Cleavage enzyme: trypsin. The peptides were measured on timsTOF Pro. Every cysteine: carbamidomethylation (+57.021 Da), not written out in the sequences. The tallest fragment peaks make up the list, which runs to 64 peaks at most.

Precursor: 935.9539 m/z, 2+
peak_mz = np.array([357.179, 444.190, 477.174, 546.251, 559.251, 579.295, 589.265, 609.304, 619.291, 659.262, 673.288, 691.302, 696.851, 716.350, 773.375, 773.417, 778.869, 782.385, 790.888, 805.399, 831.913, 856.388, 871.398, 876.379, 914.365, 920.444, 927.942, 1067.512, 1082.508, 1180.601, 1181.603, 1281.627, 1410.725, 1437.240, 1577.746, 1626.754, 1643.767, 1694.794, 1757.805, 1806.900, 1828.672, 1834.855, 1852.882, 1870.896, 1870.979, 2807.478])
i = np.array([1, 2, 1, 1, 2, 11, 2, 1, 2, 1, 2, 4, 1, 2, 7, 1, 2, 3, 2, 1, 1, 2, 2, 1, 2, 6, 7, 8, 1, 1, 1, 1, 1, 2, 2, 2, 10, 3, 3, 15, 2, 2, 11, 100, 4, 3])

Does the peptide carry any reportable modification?
Yes, this peptide has oxidation on M4.

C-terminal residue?
Lysine, i.e. K.

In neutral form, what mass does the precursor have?
By the relation M = (m/z − 1.00728) × 2, M is 1869.893 Da.

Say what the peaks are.
precursor	1870.90
y_5	579.30
y_14	1643.77
y_9	1067.51
y_7	773.38
y_8	920.44
b_6	691.30
y_15	1757.81
b_14	1577.75
y_14-NH3	1626.75
y_13²⁺	778.87
b_4-H2O	444.19
y_6	716.35
b_6-H2O	673.29
y_10 isotope	1181.60
y_12-NH3²⁺	696.85
int. NSM[Oxidation]Q	477.17
y_10	1180.60
y_11	1281.63

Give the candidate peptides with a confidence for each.
INSM[Oxidation]QTIFFGHGPMFK
ID confidence: almost certain

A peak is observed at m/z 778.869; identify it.
The identity of the m/z 778.869 peak is y_13²⁺: the last 13 residues (MQTIFFGHGPMFK), charge 2+.

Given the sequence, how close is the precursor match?
The m/z calculates to 935.9526, so the error is +1.4 ppm.